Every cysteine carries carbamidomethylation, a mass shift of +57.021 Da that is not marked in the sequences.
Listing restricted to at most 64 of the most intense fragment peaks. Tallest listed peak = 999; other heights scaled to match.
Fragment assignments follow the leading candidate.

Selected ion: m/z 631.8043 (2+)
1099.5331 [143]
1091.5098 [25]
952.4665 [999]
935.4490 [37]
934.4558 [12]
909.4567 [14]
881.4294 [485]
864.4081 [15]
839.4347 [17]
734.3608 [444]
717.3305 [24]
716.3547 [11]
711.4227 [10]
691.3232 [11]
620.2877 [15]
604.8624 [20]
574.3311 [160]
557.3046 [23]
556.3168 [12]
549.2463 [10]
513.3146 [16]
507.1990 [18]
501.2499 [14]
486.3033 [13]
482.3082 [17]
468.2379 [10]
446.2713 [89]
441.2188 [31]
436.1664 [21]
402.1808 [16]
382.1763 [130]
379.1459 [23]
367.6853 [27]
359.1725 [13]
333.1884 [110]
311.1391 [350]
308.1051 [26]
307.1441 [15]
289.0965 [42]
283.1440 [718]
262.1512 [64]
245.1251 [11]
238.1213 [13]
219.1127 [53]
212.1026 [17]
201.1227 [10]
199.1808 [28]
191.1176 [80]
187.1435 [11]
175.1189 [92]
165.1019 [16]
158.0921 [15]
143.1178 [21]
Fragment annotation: 175.1189 (y_1+ +R), 262.1512 (y_2+ +S), 333.1884 (y_3+ +A), 446.2713 (y_4+ +I), 574.3311 (y_5+ +Q), 734.3608 (y_6+ +C), 367.6853 (y_6++), 881.4294 (y_7+ +F), 441.2188 (y_7++), 952.4665 (y_8+ +A), 1099.5331 (y_9+ +F), 311.1391 (b_2+ +YF), 382.1763 (b_3+ +A), 158.0921 (y_1-NH3+), 245.1251 (y_2-NH3+), 556.3168 (y_5-H2O+), 557.3046 (y_5-NH3+), 716.3547 (y_6-H2O+), 717.3305 (y_6-NH3+), 359.1725 (y_6-NH3++), 864.4081 (y_7-NH3+), 934.4558 (y_8-H2O+), 935.4490 (y_8-NH3+), 283.1440 (a_2+), 191.1176 (int. FA-CO), 219.1127 (int. FA), 289.0965 (int. CQ), 308.1051 (int. FC), 379.1459 (int. AFC), 402.1808 (int. CQI), 436.1664 (int. FCQ), 507.1990 (int. AFCQ), 549.2463 (int. FCQI)
Proposed sequence: YFAFCQIASR, 99%
Elemental formula: C58H83N15O15S
Intensity explained: 93%
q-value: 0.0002
Observed mass: 1261.594 Da
Order not shown by the fragments: none

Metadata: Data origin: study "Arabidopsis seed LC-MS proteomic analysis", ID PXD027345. Species: Arabidopsis thaliana. Proteins were proteolysed with trypsin. Setup: Q Exactive HF, HCD.